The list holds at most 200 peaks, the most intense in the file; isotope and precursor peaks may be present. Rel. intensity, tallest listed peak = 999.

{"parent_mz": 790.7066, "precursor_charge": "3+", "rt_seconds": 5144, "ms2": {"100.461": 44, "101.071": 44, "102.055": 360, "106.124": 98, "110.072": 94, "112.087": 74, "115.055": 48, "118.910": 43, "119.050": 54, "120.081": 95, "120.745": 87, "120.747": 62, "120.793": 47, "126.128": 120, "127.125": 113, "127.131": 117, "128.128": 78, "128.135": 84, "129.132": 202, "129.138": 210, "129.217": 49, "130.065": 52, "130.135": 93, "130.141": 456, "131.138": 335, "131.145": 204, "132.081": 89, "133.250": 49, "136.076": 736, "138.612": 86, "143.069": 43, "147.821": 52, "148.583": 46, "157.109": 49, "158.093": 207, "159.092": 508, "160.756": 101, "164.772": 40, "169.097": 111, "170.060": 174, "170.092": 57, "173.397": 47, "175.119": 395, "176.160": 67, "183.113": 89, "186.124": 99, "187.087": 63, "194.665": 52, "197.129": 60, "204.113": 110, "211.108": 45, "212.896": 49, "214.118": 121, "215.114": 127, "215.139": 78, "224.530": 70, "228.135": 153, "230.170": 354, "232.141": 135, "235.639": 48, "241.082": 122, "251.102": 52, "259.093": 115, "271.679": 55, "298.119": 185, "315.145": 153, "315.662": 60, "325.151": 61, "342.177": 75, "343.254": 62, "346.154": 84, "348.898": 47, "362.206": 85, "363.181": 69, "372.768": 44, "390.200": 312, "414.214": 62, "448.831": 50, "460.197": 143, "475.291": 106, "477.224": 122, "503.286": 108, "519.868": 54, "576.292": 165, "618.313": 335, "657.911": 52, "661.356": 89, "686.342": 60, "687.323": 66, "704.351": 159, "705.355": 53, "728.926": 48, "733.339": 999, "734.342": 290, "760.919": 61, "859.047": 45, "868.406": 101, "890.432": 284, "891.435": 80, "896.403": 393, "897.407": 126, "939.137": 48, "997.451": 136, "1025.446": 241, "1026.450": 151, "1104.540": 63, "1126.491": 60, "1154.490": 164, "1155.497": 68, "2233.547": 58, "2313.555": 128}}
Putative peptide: (+229.16)-C(+57.02)IDDYEELNVWQVNMGR
Certainty: confident
Competing matches: none
Elemental formula: C99[13C]4H157N26[15N]O33S2 | Theoretical neutral mass: 2369.0983 Da | Error: -0.1 ppm | Bonds covered: 14 of 16 | Protein match: DNA replication licensing factor Mcm7 (Mcm7, Q9XYU0) | Taxon: Drosophila melanogaster | Measured neutral mass: 2369.098 Da | Order not shown by the fragments: L8-V10
Annotation:
- b4, 733.339
- Imm-Y, 136.076
- Imm-W, 159.092
- reporter ion, 130.141
- y1, 175.119
- b5, 896.403
- Imm-E, 102.055
- cleaved tag, 230.170
- b3, 618.313
- reporter ion, 131.138
- b1, 390.200
- b4 M+1, 734.342
- y7, 890.432
- b6, 1025.446
- reporter ion, 129.138
- y1-NH3, 158.093
- reporter ion, 131.145
- reporter ion, 129.132
- y5, 576.292
- b7, 1154.490
- y6, 704.351
- int(LN), 228.135
- int(WQ), 315.145
- b6 M+1, 1026.450
- y4-NH3, 460.197
- a6, 997.451
- y2, 232.141
- y2-NH3, 215.114
- b5 M+1, 897.407
- y4, 477.224
- int(EE-H2O), 241.082
- int(NV), 214.118
- reporter ion, 126.128
- reporter ion, 127.131
- int(EE), 259.093
- reporter ion, 127.125
- b2, 503.286
- a2, 475.291
- a5, 868.406
- int(NV-CO), 186.124
- reporter ion, 130.135
- a1, 362.206
- y3-NH3, 346.154
- reporter ion, 128.135
- y7 M+1, 891.435
- reporter ion, 128.128
- int(QVN), 342.177
- Imm-R-NH3, 112.087
- y3, 363.181
- b7 M+1, 1155.497
- y6-NH3, 687.323
- int(VWQ), 414.214
- a7, 1126.491
- y6 M+1, 705.355
- y1-H2O, 157.109
- Imm-Q, 101.071

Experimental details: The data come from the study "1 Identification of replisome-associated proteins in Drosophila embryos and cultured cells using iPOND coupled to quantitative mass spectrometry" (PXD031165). Sampled organism(s): Drosophila melanogaster. Experimental condition: material: whole embryos; time: 3-5 h after egg laying (post-MZT); extract: iPOND streptavidin pull-down of EdU-labelled nascent chromatin; multiplexed conditions: EdU pulse and thymidine chase replicates. The peptides result from digestion with trypsin. How were the ions fragmented? By HCD.